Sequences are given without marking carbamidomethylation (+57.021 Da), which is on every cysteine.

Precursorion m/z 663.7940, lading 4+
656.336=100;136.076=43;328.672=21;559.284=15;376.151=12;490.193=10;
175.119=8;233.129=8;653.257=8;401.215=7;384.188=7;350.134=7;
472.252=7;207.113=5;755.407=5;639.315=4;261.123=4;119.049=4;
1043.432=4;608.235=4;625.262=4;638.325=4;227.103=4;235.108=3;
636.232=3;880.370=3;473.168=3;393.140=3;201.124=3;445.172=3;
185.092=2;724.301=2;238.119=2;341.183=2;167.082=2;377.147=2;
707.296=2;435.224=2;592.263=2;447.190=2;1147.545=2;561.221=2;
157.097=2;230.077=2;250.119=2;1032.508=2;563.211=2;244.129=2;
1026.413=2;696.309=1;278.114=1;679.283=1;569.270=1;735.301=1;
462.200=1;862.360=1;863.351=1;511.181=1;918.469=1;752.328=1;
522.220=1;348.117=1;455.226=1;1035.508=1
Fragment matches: 136.076 = imm(Y) | 157.097 = int. PS-CO | 167.082 = int. PS-H2O | 175.119 = y1 | 185.092 = int. PS | 207.113 = a2 | 227.103 = int. PE | 230.077 = int. DN | 233.129 = int. PY-CO | 235.108 = b2 | 250.119 = int. NY-CO | 261.123 = int. PY | 278.114 = int. NY | 328.672 = y6++ | 350.134 = b3 | 376.151 = int. PYD | 384.188 = y3-NH3 | 393.140 = int. YDN | 401.215 = y3 | 447.190 = int. APYD | 455.226 = y4-NH3 | 472.252 = y4 | 490.193 = int. PYDN | 559.284 = y5 | 592.263 = b5 | 638.325 = y6-H2O | 639.315 = y6-NH3 | 653.257 = int. PYDNY | 656.336 = y6 | 752.328 = int. PYDNYV | 755.407 = y7 | 862.360 = b8-H2O | 863.351 = b8-NH3 | 880.370 = b8 | 918.469 = y8 | 1026.413 = b9-NH3 | 1032.508 = y9 | 1043.432 = b9 | 1147.545 = y10
Top hit: YADIESSNYMAPYDNYVPSAPER
Estimated confidence: 99%
Modified residues: none
Chemical formula: C117H166N28O41S
Calculated mass: 2651.1486 Da
Precursor error: -0.6 ppm
Matched intensity: 86%
Cleavages seen: 14 of 22
Protein: Platelet-derived growth factor receptor beta (PDGFRB, P09619)
Position in protein: 763-785
Taxon: Homo sapiens
Precursor neutral mass: 2651.147 Da

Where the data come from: Species of origin: Homo sapiens. Protease used: trypsin. The method of fragmentation was HCD.